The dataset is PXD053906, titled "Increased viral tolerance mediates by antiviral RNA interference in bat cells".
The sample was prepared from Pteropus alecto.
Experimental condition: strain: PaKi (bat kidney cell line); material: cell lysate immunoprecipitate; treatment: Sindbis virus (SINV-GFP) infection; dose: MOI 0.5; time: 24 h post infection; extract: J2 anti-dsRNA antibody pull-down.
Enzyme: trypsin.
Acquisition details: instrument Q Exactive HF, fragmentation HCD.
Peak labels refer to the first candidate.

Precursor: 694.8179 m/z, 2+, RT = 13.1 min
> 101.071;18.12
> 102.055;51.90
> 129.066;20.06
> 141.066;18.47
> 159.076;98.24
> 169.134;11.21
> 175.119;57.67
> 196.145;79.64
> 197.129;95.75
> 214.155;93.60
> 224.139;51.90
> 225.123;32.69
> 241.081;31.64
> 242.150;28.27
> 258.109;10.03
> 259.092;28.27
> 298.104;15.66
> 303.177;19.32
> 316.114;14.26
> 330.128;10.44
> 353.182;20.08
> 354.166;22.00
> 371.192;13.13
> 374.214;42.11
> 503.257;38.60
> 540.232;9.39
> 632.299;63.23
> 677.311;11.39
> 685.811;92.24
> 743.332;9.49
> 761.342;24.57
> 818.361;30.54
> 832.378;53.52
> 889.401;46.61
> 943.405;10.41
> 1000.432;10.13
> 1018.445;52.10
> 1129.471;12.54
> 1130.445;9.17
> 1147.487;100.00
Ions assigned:
mz,ion
101.071,a1
102.055,imm E
175.119,y1
214.155,a2
224.139,b2-H2O
225.123,b2-NH3
241.081,EE-H2O internal
242.150,b2
258.109,E(+57.02)A internal
259.092,EE internal
298.104,EE(+57.02)-H2O internal
303.177,y2
316.114,EE(+57.02) internal
330.128,AEE internal
353.182,b3-H2O
354.166,b3-NH3
371.192,b3
374.214,y3
503.257,y4
540.232,b4-NH3
632.299,y5
685.811,p-H2O++
743.332,y6-H2O
761.342,y6
832.378,y7
1000.432,y8-H2O
1018.445,y8
1129.471,y9-H2O
1147.487,y9
Proposed peptide: QLEE(+57.02)AEEEAQR
Chance of being right: 70%
Neutral mass: 1387.621 Da